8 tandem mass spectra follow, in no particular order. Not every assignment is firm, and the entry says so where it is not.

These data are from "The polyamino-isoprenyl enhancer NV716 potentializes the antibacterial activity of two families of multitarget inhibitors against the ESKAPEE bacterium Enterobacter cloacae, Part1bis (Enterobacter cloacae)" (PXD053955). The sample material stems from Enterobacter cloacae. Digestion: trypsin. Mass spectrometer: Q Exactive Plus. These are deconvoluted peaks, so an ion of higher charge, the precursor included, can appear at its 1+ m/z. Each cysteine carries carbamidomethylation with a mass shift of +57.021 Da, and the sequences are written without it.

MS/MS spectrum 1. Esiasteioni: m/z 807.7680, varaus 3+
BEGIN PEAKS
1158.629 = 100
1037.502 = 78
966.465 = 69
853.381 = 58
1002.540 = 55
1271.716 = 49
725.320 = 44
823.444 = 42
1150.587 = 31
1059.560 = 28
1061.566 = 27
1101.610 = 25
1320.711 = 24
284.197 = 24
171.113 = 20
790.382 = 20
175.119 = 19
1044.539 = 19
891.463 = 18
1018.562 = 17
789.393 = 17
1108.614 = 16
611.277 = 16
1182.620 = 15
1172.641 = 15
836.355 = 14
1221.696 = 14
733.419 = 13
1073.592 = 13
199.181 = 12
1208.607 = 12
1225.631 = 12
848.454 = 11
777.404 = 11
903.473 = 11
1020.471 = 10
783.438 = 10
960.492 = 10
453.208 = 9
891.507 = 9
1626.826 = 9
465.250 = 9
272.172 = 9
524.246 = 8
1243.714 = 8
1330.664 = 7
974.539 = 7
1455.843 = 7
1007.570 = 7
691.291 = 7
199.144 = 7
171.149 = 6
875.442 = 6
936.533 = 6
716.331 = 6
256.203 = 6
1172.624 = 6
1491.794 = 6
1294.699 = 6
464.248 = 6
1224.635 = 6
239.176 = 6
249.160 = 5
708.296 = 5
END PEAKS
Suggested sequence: VVLVHGN(deam)GPQVGLLALQNSAYDR
Confidence: favoured
Alternatives: VVLVHGNGPQ(deam)VGLLALQNSAYDR, outside chance
The site of the modification is ambiguous.
Protein match: Carbamate kinase (arcC, A0A7H8U9L9)
Precursor neutral mass: 2420.282 Da
Ion assignments for the first candidate: int. GL at 171.113, a2 at 171.149, y1 at 175.119, b2 at 199.144, int. GLL at 284.197, y3 at 453.208, y4 at 524.246, y5 at 611.277, y6-NH3 at 708.296, y6 at 725.320, y7-NH3 at 836.355, y7 at 853.381, y8 at 966.465, a10 at 974.539, b10 at 1002.540, y9-NH3 at 1020.471, y9 at 1037.502, b11 at 1101.610, y10 at 1150.587, b12 at 1158.629, a13 at 1243.714, b13 at 1271.716, b15 at 1455.843

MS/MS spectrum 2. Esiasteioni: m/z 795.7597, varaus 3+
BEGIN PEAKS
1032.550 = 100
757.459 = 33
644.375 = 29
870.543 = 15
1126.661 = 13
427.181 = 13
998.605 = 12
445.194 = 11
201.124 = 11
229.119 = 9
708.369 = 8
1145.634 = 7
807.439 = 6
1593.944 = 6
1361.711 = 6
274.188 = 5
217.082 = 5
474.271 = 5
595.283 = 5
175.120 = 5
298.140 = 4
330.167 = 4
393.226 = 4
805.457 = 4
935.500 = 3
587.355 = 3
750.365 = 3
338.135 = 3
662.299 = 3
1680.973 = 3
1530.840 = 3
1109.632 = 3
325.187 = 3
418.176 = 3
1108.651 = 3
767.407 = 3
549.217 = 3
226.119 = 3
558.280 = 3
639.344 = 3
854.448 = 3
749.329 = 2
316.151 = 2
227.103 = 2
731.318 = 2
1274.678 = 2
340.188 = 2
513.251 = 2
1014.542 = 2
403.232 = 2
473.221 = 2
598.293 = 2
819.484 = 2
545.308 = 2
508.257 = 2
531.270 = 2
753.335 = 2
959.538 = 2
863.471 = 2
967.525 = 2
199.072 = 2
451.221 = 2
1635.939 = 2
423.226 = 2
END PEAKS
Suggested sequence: AAMSGMLSPELK(carb)QQIIGLAEVR
Confidence: probable
Calculated mass: 2384.2556 Da
Explained intensity: 36%
Bond coverage: 14 of 21
Precursor neutral mass: 2384.257 Da
Ion assignments: y1 at 175.120, y2 at 274.188, int. PEL at 340.188, y3 at 403.232, b5 at 418.176, y4 at 474.271, b6 at 549.217, y5 at 587.355, int. PELK(carb)Q at 639.344, y6 at 644.375, b7 at 662.299, b8-H2O at 731.318, b8 at 749.329, y7 at 757.459, int. PELK(carb)QQ at 767.407, y8 at 870.543, y9 at 998.605, y10-H2O at 1108.651, y10-NH3 at 1109.632, y10 at 1126.661

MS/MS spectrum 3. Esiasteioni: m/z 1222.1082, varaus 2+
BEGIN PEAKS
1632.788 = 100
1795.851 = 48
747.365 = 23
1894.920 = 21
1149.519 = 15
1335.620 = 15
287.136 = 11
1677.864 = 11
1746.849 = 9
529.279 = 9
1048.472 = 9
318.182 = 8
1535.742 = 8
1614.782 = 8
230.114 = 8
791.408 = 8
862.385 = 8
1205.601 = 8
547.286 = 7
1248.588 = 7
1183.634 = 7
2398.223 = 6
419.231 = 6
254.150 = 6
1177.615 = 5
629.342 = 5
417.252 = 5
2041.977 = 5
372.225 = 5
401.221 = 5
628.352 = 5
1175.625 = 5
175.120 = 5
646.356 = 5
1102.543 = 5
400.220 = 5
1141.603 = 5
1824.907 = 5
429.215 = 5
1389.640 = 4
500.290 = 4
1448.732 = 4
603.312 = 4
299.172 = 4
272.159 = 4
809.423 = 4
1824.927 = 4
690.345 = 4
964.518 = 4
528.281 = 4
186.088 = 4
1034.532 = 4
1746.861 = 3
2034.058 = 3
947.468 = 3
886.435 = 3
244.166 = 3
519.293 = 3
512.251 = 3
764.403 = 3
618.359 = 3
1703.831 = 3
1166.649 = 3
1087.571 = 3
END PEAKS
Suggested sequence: TQGLFVYPSLSVTWDGSASSNPK with an M+2 precursor
Confidence: secure
Calculated mass: 2440.1911 Da
Explained intensity: 70%
Bond coverage: 16 of 22
Protein match: AMP nucleosidase (amn, A0ABD0BYE1)
Precursor neutral mass: 2442.202 Da (M+2 peak)
Ion assignments: int. QG at 186.088, b2 at 230.114, y2 at 244.166, b3 at 287.136, int. QGL at 299.172, int. GLF at 318.182, a4 at 372.225, b4 at 400.220, int. GLFV at 417.252, a5 at 519.293, b5-H2O at 529.279, b5 at 547.286, y6 at 603.312, a6 at 618.359, b6-H2O at 628.352, b6 at 646.356, y7 at 690.345, y8 at 747.365, b7-H2O at 791.408, b7 at 809.423, y9 at 862.385, y10 at 1048.472, y11 at 1149.519, y12 at 1248.588, y13 at 1335.620, y15 at 1535.742, y16-H2O at 1614.782, y16 at 1632.788, y17 at 1795.851, y18 at 1894.920, y19 at 2041.977

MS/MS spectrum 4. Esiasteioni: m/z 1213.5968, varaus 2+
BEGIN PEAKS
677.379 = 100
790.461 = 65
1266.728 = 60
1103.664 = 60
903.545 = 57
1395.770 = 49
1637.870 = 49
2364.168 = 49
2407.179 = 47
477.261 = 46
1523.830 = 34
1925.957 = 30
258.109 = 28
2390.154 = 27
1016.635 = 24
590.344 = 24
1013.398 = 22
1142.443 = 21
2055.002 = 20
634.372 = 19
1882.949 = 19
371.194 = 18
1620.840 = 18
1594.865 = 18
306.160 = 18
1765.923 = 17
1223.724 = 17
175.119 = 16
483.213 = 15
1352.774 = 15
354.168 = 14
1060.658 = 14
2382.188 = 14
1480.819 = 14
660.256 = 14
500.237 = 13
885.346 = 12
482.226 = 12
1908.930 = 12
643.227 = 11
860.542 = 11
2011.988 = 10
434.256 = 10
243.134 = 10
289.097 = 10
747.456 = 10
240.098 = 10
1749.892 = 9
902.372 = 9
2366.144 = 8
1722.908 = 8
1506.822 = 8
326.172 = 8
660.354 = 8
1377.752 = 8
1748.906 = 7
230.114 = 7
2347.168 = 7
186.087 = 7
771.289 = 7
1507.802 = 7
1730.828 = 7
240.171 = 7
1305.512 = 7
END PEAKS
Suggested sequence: EQLESFASHQTSMAIYLSVQR with an M+1 precursor
Confidence: favoured
Precursor neutral mass: 2425.179 Da (M+1 peak)
Ion assignments: y1 at 175.119, a2 at 230.114, b2-H2O at 240.098, b2 at 258.109, b3-NH3 at 354.168, b3 at 371.194, b4-H2O at 482.226, b4-NH3 at 483.213, b4 at 500.237, y17-NH3 at 1908.930, y17 at 1925.957, y18 at 2055.002

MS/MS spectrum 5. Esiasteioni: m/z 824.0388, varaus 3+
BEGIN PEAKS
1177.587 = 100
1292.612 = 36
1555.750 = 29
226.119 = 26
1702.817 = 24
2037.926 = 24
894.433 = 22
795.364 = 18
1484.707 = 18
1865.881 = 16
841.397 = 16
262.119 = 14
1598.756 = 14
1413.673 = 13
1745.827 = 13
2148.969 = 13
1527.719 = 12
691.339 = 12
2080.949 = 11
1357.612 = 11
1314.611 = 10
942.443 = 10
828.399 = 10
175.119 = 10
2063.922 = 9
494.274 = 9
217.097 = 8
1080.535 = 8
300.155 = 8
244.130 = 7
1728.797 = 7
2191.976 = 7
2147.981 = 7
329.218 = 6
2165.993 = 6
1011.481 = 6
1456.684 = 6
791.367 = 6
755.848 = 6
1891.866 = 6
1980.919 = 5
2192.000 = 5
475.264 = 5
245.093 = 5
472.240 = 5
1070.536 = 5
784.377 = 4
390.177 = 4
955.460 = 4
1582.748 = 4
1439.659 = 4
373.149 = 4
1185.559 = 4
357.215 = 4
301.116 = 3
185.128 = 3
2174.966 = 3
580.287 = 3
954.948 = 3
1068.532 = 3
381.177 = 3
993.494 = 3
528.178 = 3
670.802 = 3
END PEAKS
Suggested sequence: unknown
Precursor neutral mass: 2469.095 Da

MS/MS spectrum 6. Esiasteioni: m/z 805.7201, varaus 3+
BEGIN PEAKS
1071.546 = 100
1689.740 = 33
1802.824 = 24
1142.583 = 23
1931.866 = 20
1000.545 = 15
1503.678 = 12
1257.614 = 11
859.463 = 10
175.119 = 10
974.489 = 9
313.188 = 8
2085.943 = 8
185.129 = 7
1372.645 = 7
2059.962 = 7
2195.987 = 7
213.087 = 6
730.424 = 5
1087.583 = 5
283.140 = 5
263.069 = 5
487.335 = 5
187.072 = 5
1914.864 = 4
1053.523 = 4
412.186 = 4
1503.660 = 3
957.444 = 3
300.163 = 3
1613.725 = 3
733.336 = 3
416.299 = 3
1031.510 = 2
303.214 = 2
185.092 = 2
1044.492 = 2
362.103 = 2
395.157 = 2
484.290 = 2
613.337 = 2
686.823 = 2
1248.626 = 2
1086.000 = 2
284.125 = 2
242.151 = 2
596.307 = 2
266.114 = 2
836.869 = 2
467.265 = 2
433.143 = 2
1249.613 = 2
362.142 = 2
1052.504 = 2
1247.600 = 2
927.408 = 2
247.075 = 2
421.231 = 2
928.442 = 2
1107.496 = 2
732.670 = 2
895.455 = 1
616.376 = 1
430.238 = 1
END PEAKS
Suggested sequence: AIQK(carb)ELGEMDDAPDENEALKR
Confidence: probable
Calculated mass: 2414.1384 Da
Explained intensity: 80%
Bond coverage: 18 of 20
Precursor neutral mass: 2414.138 Da
Ion assignments: y1 at 175.119, int. PD-CO at 185.092, b2 at 185.129, int. GE at 187.072, int. PD at 213.087, int. IQ at 242.151, int. MD at 247.075, int. DAP at 284.125, y2 at 303.214, b3 at 313.188, int. MDD at 362.103, y3 at 416.299, y7-H2O++ at 421.231, y7++ at 430.238, int. GEMD at 433.143, b4-NH3 at 467.265, b4 at 484.290, y4 at 487.335, b5-NH3 at 596.307, b5 at 613.337, y5 at 616.376, y12++ at 686.823, y6 at 730.424, y15-NH3++ at 836.869, y7 at 859.463, b8-NH3 at 895.455, y17-H2O++ at 957.444, y8 at 974.489, y9 at 1071.546, y19-NH3++ at 1107.496, y10 at 1142.583, y11 at 1257.614, y12 at 1372.645, y13 at 1503.678, y15 at 1689.740, y16 at 1802.824, y17-NH3 at 1914.864, y17 at 1931.866, y18-NH3 at 2085.943

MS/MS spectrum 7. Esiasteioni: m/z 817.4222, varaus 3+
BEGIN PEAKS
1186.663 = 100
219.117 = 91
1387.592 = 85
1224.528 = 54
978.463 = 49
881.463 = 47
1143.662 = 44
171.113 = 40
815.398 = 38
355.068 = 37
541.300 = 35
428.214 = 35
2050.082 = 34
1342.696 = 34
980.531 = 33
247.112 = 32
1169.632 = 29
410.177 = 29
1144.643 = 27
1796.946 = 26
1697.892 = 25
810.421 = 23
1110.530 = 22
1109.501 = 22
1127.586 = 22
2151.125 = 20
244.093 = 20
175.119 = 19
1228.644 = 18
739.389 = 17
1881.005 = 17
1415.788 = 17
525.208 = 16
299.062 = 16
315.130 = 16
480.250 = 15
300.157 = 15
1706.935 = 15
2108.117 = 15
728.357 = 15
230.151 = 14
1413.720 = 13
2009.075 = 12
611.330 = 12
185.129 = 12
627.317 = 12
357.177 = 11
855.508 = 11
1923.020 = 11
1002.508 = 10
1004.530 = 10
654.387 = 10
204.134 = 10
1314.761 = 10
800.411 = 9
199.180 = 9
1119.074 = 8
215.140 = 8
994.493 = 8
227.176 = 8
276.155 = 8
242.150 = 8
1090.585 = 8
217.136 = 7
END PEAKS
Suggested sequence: GLETGADDYITKPFSPK(carb)ELVAR
Confidence: outside chance
Precursor neutral mass: 2449.245 Da
Ion assignments: b2 at 171.113, y1 at 175.119, b3 at 300.157, y7 at 855.508, y10-NH3 at 1169.632, y10 at 1186.663, y11 at 1314.761, y18 at 2050.082, y19 at 2151.125

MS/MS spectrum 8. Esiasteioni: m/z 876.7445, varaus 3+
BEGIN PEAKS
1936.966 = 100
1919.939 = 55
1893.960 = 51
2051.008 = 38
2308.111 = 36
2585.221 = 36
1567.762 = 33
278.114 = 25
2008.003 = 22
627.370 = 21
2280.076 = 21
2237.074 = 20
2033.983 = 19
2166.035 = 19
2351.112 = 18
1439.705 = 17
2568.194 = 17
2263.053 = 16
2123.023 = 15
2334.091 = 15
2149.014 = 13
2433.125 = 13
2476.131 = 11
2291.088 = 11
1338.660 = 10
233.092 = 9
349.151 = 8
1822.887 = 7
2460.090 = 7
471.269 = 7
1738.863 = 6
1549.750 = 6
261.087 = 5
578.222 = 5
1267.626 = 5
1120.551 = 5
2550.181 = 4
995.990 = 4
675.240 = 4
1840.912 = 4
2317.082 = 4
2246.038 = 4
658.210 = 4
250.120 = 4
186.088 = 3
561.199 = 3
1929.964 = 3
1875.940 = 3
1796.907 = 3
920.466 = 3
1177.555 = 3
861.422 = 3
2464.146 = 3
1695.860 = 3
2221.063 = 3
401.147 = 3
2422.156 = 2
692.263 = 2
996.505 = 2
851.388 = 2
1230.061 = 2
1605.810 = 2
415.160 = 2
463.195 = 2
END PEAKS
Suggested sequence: YNANDNPTK(carb)QTAFSQYDRPQAR
Confidence: favoured
Precursor neutral mass: 2627.212 Da
Ion assignments: int. NA at 186.088, a2 at 250.120, b2-NH3 at 261.087, b2 at 278.114, b3 at 349.151, int. NAND at 415.160, b4 at 463.195, y4 at 471.269, b5-NH3 at 561.199, b5 at 578.222, y5 at 627.370, b6-NH3 at 675.240, b6 at 692.263, y14-NH3++ at 861.422, y15++ at 920.466, y9 at 1120.551, y10 at 1267.626, y11 at 1338.660, y12 at 1439.705, y13-H2O at 1549.750, y13 at 1567.762, y14 at 1738.863, y15-NH3 at 1822.887, y16-NH3 at 1919.939, y16 at 1936.966, y17-NH3 at 2033.983, y17 at 2051.008, y18-NH3 at 2149.014, y18 at 2166.035, y19-NH3 at 2263.053, y19 at 2280.076, y20-NH3 at 2334.091, y20 at 2351.112